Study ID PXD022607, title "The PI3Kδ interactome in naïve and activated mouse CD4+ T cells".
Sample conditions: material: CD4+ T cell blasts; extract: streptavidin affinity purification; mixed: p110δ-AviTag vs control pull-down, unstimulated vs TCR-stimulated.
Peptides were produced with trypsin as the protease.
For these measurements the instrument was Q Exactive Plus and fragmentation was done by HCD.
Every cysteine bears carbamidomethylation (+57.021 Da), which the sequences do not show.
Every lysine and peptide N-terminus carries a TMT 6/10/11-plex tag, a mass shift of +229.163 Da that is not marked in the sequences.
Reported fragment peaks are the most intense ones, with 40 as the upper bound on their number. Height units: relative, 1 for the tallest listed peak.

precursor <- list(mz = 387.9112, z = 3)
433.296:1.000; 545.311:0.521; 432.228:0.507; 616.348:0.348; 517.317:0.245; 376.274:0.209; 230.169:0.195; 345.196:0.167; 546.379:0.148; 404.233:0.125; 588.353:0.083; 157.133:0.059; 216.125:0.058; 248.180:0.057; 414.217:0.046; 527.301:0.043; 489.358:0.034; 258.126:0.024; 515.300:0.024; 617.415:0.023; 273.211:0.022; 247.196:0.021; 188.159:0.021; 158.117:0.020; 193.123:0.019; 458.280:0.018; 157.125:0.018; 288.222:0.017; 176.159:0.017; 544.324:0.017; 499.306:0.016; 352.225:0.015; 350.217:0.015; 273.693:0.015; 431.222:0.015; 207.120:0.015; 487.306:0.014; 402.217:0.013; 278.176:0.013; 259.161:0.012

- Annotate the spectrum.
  {"376.274": "y(1)", "433.296": "y(2)", "546.379": "y(3)", "273.693": "y(3)²⁺", "617.415": "y(4)", "345.196": "b(1)", "432.228": "b(2)", "545.311": "b(3)", "616.348": "b(4)", "414.217": "b(2)-H2O", "527.301": "b(3)-H2O", "404.233": "a(2)", "517.317": "a(3)", "588.353": "a(4)", "230.169": "intact tag"}

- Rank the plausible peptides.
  {"DSLALGK": "confident"}

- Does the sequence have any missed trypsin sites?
  None present.

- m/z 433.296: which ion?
  The signal at m/z 433.296 is annotated y(2): the last 2 residues (GK), charge 1+.

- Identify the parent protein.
  Phosphatidylinositol 4,5-bisphosphate 3-kinase catalytic subunit beta isoform (Pik3cb, Q8BTI9), residues 1020 to 1026 (shared; other genes: 2).